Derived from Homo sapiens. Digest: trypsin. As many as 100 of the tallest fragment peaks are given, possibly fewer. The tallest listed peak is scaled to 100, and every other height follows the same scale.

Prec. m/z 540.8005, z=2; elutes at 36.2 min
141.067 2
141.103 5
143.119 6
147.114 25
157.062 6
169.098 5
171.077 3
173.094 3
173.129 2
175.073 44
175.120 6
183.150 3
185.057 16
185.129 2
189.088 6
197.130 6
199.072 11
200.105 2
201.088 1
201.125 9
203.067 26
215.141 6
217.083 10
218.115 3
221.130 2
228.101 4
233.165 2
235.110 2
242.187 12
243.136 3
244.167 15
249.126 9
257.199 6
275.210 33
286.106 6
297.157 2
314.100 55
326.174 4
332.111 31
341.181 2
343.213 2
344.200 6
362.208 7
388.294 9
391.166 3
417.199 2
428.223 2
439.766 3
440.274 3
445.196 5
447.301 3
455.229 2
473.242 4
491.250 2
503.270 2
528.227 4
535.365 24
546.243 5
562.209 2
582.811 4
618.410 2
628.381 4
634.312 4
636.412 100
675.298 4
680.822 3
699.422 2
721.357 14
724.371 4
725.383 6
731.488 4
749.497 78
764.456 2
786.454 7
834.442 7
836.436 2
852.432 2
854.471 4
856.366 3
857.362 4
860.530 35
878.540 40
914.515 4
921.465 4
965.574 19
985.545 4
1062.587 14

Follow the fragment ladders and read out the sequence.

Precursor m/z = 540.8005, charge = 2+, neutral mass = 1079.586 Da.

y-ion series, C-terminus onward, starting at 19.018 (water plus a proton):
y1 147.114: +128.096 = K
y2 275.210: +128.096 = K
y3 388.294: +113.084 = L/I
y4 535.365: +147.071 = F
y5 636.412: +101.047 = T
y6 749.497: +113.085 = L/I
y7 878.540: +129.043 = E
y8 965.574: +87.034 = S
From the final y ion to the full peptide (MH+): 115.02 = D

b ions: N-terminus first, starting mass one proton (1.007):
b2 203.067: +202.060 = possibly A + M, or D + S (order not shown)
b3 332.111: +129.044 = E
b4 445.196: +113.085 = L/I
b5 546.243: +101.047 = T

The peptide in the match is DSEITFIKK, at 1079.586 Da by calculation. The steps do not tell L from I, so the letters chosen there are not shown by the ladders.

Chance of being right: 0.99
Peak identities:
147.114  y1
275.210  y2
388.294  y3
535.365  y4
636.412  y5
749.497  y6
878.540  y7
965.574  y8
203.067  b2
332.111  b3
445.196  b4
546.243  b5
257.199  y2-H2O
731.488  y6-H2O
860.530  y7-H2O
185.057  b2-H2O
314.100  b3-H2O
675.298  b6-H2O
175.073  a2
417.199  a4
189.088  int. SE-CO
197.130  int. IT-H2O
199.072  int. SE-H2O
215.141  int. IT
217.083  int. SE
221.130  int. TF-CO
242.187  int. IK
243.136  int. EI
249.126  int. TF
344.200  int. ITF-H2O
362.208  int. ITF
491.250  int. EITF